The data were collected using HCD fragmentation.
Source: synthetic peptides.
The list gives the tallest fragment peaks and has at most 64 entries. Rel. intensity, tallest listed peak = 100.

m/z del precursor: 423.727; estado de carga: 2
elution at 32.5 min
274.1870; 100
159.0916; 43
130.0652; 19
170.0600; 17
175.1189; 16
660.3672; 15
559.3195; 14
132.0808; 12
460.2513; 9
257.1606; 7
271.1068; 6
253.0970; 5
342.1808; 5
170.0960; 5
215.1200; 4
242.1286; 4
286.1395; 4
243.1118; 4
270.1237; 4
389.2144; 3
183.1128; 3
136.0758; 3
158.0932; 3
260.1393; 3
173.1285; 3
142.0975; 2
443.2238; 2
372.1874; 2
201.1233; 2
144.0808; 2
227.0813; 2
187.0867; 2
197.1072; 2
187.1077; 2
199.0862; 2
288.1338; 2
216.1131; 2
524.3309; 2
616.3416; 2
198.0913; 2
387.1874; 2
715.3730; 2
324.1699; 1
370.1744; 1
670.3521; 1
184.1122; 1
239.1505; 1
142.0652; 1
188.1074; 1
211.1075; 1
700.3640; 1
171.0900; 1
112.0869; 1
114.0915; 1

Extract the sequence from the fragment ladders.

For precursor m/z 423.727 and charge 2+: neutral mass 845.439 Da.

y ladder as read from the C-terminus, with water plus a proton (19.018) as the base:
y1 175.1189: +156.1011 = R
y2 274.1870: +99.0681 = V
y3 389.2144: +115.0274 = D
y4 460.2513: +71.0369 = A
y5 559.3195: +99.0682 = V
y6 660.3672: +101.0477 = T
Mass difference, last y ion to MH+: 186.08 = W

The matched peptide reads WTVADVR and has a calculated mass of 845.440 Da.

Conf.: 0.99
Annotation:
mz,ion
274.1870,y2
159.0916,imm. W
175.1189,y1
660.3672,y6
559.3195,y5
460.2513,y4
257.1606,y2-17
286.1395,internal VAD
270.1237,b2-18
389.2144,y3
183.1128,internal TV-18
158.0932,y1-17
260.1393,a2
173.1285,internal TV-28
443.2238,y4-17
372.1874,y3-17
201.1233,internal TV
288.1338,b2
387.1874,internal TVAD
112.0869,imm. R-17